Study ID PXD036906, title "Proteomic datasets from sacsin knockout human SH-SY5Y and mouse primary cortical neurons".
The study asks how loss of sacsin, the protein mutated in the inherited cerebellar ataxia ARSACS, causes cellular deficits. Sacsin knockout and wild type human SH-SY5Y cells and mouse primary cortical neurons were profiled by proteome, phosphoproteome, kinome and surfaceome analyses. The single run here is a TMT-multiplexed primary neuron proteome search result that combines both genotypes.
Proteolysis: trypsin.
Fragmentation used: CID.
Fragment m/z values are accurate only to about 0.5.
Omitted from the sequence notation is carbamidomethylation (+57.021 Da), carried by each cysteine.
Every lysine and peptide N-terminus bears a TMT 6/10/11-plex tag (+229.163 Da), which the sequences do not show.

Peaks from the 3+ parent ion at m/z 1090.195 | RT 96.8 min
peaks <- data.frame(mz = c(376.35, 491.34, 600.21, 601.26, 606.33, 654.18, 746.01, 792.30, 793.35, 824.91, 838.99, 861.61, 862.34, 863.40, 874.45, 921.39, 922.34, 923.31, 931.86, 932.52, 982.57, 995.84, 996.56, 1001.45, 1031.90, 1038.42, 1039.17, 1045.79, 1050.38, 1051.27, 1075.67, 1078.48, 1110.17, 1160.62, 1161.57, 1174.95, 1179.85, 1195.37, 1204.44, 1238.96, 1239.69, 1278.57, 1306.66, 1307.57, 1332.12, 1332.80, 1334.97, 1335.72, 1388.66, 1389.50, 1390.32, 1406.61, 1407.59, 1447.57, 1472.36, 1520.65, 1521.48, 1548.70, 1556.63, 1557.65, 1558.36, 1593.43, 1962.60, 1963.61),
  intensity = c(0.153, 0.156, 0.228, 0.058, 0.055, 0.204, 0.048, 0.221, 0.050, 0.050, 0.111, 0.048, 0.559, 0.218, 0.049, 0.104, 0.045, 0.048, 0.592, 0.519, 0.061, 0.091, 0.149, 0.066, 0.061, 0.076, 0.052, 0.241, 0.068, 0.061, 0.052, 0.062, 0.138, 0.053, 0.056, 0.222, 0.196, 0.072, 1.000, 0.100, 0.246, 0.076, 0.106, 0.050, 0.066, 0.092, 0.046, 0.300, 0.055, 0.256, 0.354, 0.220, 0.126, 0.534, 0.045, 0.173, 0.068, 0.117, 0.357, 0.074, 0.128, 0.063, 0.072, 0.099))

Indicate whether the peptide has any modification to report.
The answer is no.

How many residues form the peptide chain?
It contains 23 residues.

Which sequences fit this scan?
PTGDFDSKPSWADQVEEEGEDDK
Probability: 99%
Next best: none

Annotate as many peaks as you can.
y1 (376.35), y2 (491.34), b4 (600.21), b4 M+1 (601.26), y3 (606.33), b8++ (654.18), b10++ (746.01), y5 (792.30), y5 M+1 (793.35), b11++ (838.99), b6 (862.34), b6 M+1 (863.40), b12++ (874.45), y6 (921.39), y6 M+1 (922.34), b13++ (931.86), b14++ (995.84), b15++ (1045.79), y7 (1050.38), b16++ (1110.17), y16++ (1160.62), y8-H2O (1161.57), b17++ (1174.95), y17++ (1204.44), b18++ (1238.96), y9 (1278.57), b8 (1306.66), b8 M+1 (1307.57), b20++ (1332.12), y19++ (1334.97), y10-H2O (1388.66), b21++ or y10-NH3 (1389.50), y10 (1406.61), y10 M+1 (1407.59), b22++ (1447.57)

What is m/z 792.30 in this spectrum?
At m/z 792.30 the ion is y5, which denotes the last 5 residues (GEDDK), charge 1+.

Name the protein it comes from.
Eukaryotic translation initiation factor 3 subunit G (Eif3g, Q9Z1D1), residues 2 to 24.

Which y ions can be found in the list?
y1, y2, y3, y5, y6, y7, y9, y10, y16, y17 and y19.

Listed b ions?
b4, b6, b8, b10, b11, b12, b13, b14, b15, b16, b17, b18, b20 and b22.